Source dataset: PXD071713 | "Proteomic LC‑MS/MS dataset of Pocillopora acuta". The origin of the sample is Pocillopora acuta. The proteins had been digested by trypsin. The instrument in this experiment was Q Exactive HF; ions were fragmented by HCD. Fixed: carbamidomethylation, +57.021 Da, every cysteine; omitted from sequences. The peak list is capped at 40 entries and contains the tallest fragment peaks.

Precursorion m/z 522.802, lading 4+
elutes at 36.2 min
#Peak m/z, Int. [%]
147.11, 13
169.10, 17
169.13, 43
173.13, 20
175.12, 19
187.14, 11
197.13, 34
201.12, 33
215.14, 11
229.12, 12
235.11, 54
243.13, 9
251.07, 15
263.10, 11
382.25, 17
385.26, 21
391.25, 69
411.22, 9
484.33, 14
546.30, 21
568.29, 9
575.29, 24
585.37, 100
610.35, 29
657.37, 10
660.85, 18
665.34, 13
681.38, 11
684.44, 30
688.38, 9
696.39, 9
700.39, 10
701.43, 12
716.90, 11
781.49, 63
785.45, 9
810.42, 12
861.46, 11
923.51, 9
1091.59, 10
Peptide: KISSIQQIVPALELANAHR
Conf.: 0.90
Other candidates: n/a
Modifications: none; Matched intensity: 12%; Bonds covered: 7 of 18; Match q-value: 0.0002; Observed mass: 2087.179 Da; Order not fixed by the main ion series: K1-Q7, I8-V9, P10-A11, A15-H18
Ions assigned:
y10(2+)	546.30
y1	175.12
y7	810.42
y6	681.38
y10	1091.59
y5	568.29
y8	923.51
b7	785.45